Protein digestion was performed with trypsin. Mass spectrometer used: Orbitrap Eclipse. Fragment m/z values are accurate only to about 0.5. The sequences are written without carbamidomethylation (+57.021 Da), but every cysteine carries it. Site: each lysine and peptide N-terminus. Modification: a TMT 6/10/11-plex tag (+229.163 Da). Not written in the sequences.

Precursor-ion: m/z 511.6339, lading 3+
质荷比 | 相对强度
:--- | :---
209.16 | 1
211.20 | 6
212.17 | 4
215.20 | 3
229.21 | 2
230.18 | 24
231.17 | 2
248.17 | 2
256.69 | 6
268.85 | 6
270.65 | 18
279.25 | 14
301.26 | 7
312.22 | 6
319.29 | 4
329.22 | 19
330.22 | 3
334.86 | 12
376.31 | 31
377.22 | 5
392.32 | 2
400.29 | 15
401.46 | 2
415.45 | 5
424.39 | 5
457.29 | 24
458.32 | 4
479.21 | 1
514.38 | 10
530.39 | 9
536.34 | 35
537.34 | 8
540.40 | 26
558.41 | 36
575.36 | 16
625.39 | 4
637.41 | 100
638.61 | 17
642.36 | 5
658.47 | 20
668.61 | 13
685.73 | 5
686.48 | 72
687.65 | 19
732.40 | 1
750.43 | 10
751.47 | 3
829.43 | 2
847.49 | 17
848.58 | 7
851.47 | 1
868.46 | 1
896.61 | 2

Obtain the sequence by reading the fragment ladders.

Converting the precursor at m/z 511.6339 (3+) to neutral mass gives 1531.880 Da.

y fragments, read from the C-terminus, starting with one water and one proton (19.018):
y1 376.31: +357.29 = K(+229.16)
y2 536.34: +160.03 = C(+57.02)
y3 637.41: +101.07 = T
y4 750.43: +113.02 = L/I
y5 847.49: +97.06 = P
End of the y ladder to MH+: 685.40 = a gap, perhaps K(+229.16) + V, after taking off the terminal +229.16

b ions: N-terminus first, starting mass one proton (1.007):
b1 329.22: +328.21 = V with the terminal +229.16
b2 400.29: +71.07 = A
b3 457.29: +57.00 = G
b4 558.41: +101.12 = T
b5 686.48: +128.07 = Q
b7 896.61: +210.13 = a gap, perhaps L/I + P
(MH+ - H2O) less the final b ion: 618.27 = a gap (residues unknown)

So the match is VAGTQPITCK, and its mass works out to 1531.880 Da. The mass differences alone cannot distinguish L from I.

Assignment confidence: 99%
Peak labels: y1 at 376.31, y2 at 536.34, y2++ at 268.85, y3 at 637.41, y3++ at 319.29, y4 at 750.43, y5 at 847.49, y5++ at 424.39, b1 at 329.22, b2 at 400.29, b3 at 457.29, b4 at 558.41, b5 at 686.48, b7 at 896.61, y5-H2O++ at 415.45, b4-H2O at 540.40, b5-H2O++ at 334.86, a1 at 301.26, a4 or y7-NH3++ at 530.39, y1 13C at 377.22, b2 13C at 401.46, b3 13C at 458.32, y2 13C at 537.34, y3 13C at 638.61, b5 13C at 687.65, y4 13C at 751.47, y5 13C at 848.58